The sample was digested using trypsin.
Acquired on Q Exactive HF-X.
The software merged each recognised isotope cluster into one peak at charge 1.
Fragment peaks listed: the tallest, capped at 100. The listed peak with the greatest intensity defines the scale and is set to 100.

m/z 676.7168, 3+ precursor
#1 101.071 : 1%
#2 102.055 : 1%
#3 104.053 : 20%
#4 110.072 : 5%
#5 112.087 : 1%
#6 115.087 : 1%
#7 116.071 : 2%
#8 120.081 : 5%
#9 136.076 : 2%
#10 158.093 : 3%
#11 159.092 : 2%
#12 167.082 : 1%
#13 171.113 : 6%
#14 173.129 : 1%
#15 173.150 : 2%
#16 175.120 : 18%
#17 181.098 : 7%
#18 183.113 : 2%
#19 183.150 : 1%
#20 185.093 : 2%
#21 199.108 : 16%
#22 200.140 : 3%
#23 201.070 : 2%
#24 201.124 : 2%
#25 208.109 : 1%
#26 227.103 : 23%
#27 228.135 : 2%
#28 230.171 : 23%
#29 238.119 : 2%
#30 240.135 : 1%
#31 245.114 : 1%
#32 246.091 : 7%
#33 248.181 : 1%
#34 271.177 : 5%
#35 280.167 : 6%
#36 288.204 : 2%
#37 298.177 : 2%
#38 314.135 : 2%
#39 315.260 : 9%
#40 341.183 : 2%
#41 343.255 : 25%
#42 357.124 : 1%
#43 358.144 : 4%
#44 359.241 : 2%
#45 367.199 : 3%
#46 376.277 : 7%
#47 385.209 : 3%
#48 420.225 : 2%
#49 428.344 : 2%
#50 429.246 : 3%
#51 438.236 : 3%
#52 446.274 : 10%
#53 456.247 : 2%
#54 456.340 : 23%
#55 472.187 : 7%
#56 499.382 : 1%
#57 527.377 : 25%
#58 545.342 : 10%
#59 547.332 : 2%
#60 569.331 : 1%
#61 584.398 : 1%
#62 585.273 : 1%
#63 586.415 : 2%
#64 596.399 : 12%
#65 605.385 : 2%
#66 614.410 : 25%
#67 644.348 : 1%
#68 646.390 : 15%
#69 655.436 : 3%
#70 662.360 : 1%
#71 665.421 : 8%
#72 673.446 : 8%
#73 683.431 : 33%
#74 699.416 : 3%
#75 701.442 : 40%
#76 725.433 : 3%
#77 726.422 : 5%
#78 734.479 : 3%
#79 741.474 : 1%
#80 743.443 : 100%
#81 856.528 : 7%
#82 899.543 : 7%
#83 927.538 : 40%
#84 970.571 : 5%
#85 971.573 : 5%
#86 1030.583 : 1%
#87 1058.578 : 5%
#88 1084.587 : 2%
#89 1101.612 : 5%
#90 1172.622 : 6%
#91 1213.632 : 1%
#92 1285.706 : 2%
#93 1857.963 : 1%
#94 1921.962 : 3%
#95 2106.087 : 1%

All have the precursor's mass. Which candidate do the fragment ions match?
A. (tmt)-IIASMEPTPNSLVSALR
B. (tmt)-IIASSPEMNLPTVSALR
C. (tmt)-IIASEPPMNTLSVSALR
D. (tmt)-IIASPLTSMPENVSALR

Result: B, (tmt)-IIASSPEMNLPTVSALR. b and y ions matched: 9 for A, 19 for B, 11 for C and 9 for D.

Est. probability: 0.99
Identified fragments:
y1: 175.120
y2: 288.204
y3: 359.241
y4: 446.274
y5: 545.342
y6: 646.390
y7: 743.443
y8: 856.528
y9: 970.571
y10: 1101.612
b1: 343.255
b2: 456.340
b3: 527.377
b4: 614.410
b5: 701.442
b7: 927.538
b8: 1058.578
b9: 1172.622
b10: 1285.706
y1-NH3: 158.093
y2-NH3: 271.177
y4-NH3: 429.246
y7-H2O: 725.433
y7-NH3: 726.422
y10-NH3: 1084.587
y11-NH3: 1213.632
b4-H2O: 596.399
b5-H2O: 683.431
a1: 315.260
a2: 428.344
a3: 499.382
a4: 586.415
a5: 673.446
a7: 899.543
a8: 1030.583
int(SP-H2O): 167.082
int(PT-CO): 171.113
int(TV-CO): 173.129
int(PT-H2O): 181.098
int(TV-H2O): 183.113
int(SP): 185.093
int(PT): 199.108
int(NL-CO): 200.140
int(TV): 201.124
int(PE): 227.103
int(NL): 228.135
int(MN): 246.091
int(PTV-H2O): 280.167
int(PTV): 298.177
int(SPE): 314.135
int(PEM): 358.144
int(PTVS): 385.209
int(PTVSA): 456.247
int(PEMN): 472.187
int(PTVSAL): 569.331
int(PEMNL): 585.273
Imm-E: 102.055
Imm-M: 104.053
Imm-R-NH3: 112.087
tag ion: 230.171
y9 iso1: 971.573